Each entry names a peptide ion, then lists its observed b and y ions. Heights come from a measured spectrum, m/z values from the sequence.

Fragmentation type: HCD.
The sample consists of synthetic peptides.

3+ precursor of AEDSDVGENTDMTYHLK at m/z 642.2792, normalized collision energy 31
<peaks>
- 201.087;1000 <b2>
- 1308.589;729 <y11>
- 907.434;536 <y7>
- 1122.525;470 <y9>
- 397.256;456 <y3>
- 792.407;454 <y6>
- 661.367;447 <y5>
- 654.798;443 <y11^2>
- 1008.482;417 <y8>
- 862.875;331 <y15^2>
- 704.332;305 <y12^2>
- 560.319;252 <y4>
- 316.114;251 <b3>
- 260.197;228 <y2>
- 147.113;212 <y1>
- 1251.567;152 <y10>
- 518.173;139 <b5>
- 805.362;124 <y14^2>
- 761.846;117 <y13^2>
- 561.766;113 <y9^2>
- 504.745;81 <y8^2>
- 626.287;58 <y10^2>
- 396.707;33 <y6^2>
- 1407.657;32 <y12>
- 403.146;32 <b4>
- 803.305;28 <b8>
- 927.397;27 <y16^2>
- 454.221;21 <y7^2>
</peaks>

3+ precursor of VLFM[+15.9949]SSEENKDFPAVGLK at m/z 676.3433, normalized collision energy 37
<peaks>
- 584.377;1000 <y6>
- 317.218;905 <y3>
- 213.160;706 <b2>
- 147.113;625 <y1>
- 731.445;530 <y7>
- 846.472;422 <y8>
- 416.287;380 <y4>
- 760.883;322 <y14^2>
- 260.197;231 <y2>
- 1088.610;217 <y10>
- 974.567;184 <y9>
- 834.401;149 <y15^2>
- 717.367;131 <y13^2>
- 487.324;123 <y5>
- 1217.652;110 <y11>
- 360.228;102 <b3>
- 907.935;90 <y16^2>
- 609.330;75 <y11^2>
- 673.851;74 <y12^2>
- 1520.759;71 <y14>
- 1346.695;69 <y12>
- 544.809;52 <y10^2>
- 1433.727;48 <y13>
- 292.692;47 <y6^2>
- 487.787;41 <y9^2>
</peaks>

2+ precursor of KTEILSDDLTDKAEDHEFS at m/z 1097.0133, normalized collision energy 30
<peaks>
- 970.958;1000 <b17^2>
- 1044.492;656 <b18^2>
- 906.437;408 <b16^2>
- 519.220;403 <y4>
- 962.421;386 <y8>
- 472.277;383 <b4>
- 585.361;362 <b5>
- 787.420;236 <b7>
- 902.447;205 <b8>
- 359.193;203 <b3>
- 1231.605;175 <b11>
- 834.326;175 <y7>
- 1178.496;169 <y10>
- 634.247;159 <y5>
- 1032.966;152 <y18^2>
- 1291.580;138 <y11>
- 982.442;117 <y17^2>
- 1406.607;106 <y12>
- 672.393;104 <b6>
- 763.289;102 <y6>
- 230.150;98 <b2>
- 1077.448;90 <y9>
- 1015.531;88 <b9>
- 1116.578;74 <b10>
- 1359.700;62 <b12>
- 917.921;56 <y16^2>
- 837.907;54 <b15^2>
- 1521.634;48 <y13>
- 1608.666;48 <y14>
- 1559.780;44 <b14>
- 861.379;35 <y15^2>
</peaks>

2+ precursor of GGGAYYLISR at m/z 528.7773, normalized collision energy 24
<peaks>
- 651.382;1000 <y5>
- 814.446;796 <y6>
- 488.319;562 <y4>
- 243.109;485 <b4>
- 375.235;360 <y3>
- 406.172;300 <b5>
- 262.151;291 <y2>
- 172.072;230 <b3>
- 407.727;118 <y6^2>
- 569.235;107 <b6>
- 682.320;78 <b7>
- 885.483;57 <y7>
- 175.119;51 <y1>
- 942.504;44 <y8>
- 115.050;35 <b2>
- 795.404;34 <b8>
- 471.756;28 <y8^2>
- 443.245;21 <y7^2>
- 500.267;14 <y9^2>
- 326.195;11 <y5^2>
- 882.436;7 <b9>
</peaks>

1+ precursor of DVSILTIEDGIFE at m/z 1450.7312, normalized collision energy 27
<peaks>
- 629.350;1000 <b6>
- 528.303;742 <b5>
- 415.219;621 <b4>
- 1043.526;511 <b10>
- 302.135;325 <b3>
- 871.477;261 <b8>
- 295.129;223 <y2>
- 709.304;147 <y6>
- 986.504;123 <b9>
- 215.103;101 <b2>
- 1156.610;99 <b11>
- 822.388;88 <y7>
- 923.436;54 <y8>
- 1303.678;42 <b12>
- 580.261;42 <y5>
</peaks>

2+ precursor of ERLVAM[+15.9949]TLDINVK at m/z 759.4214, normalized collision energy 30
<peaks>
- 1045.535;1000 <b9>
- 147.113;877 <y1>
- 473.308;578 <y4>
- 1272.662;564 <b11>
- 246.181;426 <y2>
- 360.224;337 <y3>
- 1371.730;336 <b12>
- 1158.619;302 <b10>
- 686.369;275 <b12^2>
- 523.271;271 <b9^2>
- 694.900;246 <y12^2>
- 498.303;220 <b4>
- 716.376;209 <b6>
- 569.341;176 <b5>
- 636.834;167 <b11^2>
- 588.335;145 <y5>
- 1020.539;141 <y9>
- 817.424;140 <b7>
- 930.508;138 <b8>
</peaks>

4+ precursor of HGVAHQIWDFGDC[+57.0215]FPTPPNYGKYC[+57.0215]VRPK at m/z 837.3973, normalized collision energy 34
<peaks>
- 739.882;1000 <y12^2>
- 315.659;409 <b6^2>
- 522.754;245 <b9^2>
- 743.395;198 <b7>
- 502.252;170 <b5>
- 691.356;169 <y11^2>
- 630.311;147 <b6>
- 1478.757;138 <y12>
- 372.201;114 <b7^2>
- 1381.704;104 <y11>
- 682.313;101 <b12^2>
- 1007.545;100 <y8>
- 838.932;94 <y14^2>
- 1044.501;86 <b9>
- 822.429;76 <y6>
- 244.166;73 <y2>
- 790.406;68 <y13^2>
- 465.241;64 <b8^2>
- 929.474;62 <b8>
- 762.328;62 <b13^2>
- 365.193;62 <b4>
- 1170.609;55 <y9>
- 1284.652;54 <y10>
- 596.288;53 <b10^2>
- 659.366;51 <y5>
- 195.088;50 <b2>
- 294.156;41 <b3>
- 912.467;40 <y15^2>
- 1676.858;38 <y14>
- 624.799;37 <b11^2>
- 251.630;34 <b5^2>
- 1579.805;34 <y13>
- 493.591;32 <y12^3>
- 1363.618;31 <b12>
- 147.113;31 <y1>
- 1078.506;30 <y18^2>
- 642.830;23 <y10^2>
- 400.267;22 <y3>
</peaks>

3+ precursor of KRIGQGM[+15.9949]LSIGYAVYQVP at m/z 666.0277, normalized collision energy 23
<peaks>
- 891.472;1000 <b16^2>
- 941.006;835 <b17^2>
- 745.911;764 <b14^2>
- 116.071;724 <y1>
- 827.443;244 <b15^2>
- 696.377;159 <b13^2>
- 215.139;150 <y2>
- 343.198;19 <y3>
</peaks>